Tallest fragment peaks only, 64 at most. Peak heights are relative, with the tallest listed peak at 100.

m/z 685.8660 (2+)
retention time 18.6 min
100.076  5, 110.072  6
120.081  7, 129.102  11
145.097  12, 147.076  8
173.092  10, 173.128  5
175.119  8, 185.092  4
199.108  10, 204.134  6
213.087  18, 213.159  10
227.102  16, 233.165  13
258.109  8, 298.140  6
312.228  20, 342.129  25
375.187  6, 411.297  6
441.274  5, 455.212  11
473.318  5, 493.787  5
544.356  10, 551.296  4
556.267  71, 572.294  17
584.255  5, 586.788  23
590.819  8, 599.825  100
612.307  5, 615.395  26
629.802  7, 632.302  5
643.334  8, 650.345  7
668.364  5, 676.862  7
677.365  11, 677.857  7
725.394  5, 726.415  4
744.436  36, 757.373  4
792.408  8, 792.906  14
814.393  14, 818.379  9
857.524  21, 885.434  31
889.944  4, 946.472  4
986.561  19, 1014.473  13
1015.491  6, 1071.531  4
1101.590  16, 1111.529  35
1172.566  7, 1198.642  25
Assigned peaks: 204.134 y2+ +GK, 473.318 y4+ +RI, 544.356 y5+ +A, 615.395 y6+ +A, 744.436 y7+ +E, 857.524 y8+ +L, 986.561 y9+ +E, 493.787 y9++, 1101.590 y10+ +D, 551.296 y10++, 1198.642 y11+ +P, 599.825 y11++, 650.345 y12++ +T, 173.092 b2+ +AT, 129.102 y1-H2O+, 590.819 y11-H2O++, 145.097 a2+, 676.862 precursor-H2O++, 342.129 internal-PDE, 455.212 internal-PDEL, 584.255 internal-PDELE, 677.365 precursor-H2O++ 13C
Best candidate: ATPDELEAARIGK, 99%
Mods: none
Monoisotopic mass: 1369.7201 Da
Precursor error: -2.0 ppm
Matched intensity: 45%
Cleavages seen: 10 of 12
Protein: Uncharacterized protein (Amuc_1473, B2UL22)
Organism: Akkermansia muciniphila
Neutral mass: 1369.717 Da
Likely co-fragmented peptide: SLPEKWAEEQR [z=2] - 175.119 y1+, 632.302 y5+, 818.379 y6+, 946.472 y7+, 1172.566 y9+

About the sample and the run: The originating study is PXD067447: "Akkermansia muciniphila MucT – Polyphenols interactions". The origin of the sample is Akkermansia muciniphila ATCC BAA-835. Sample details: strain: MucT (ATCC BAA-835); material: cells; medium: basal medium; treatment: vehicle control; time: 21 h. The proteins had been digested by trypsin. Data were collected with HCD fragmentation on Orbitrap Exploris 480.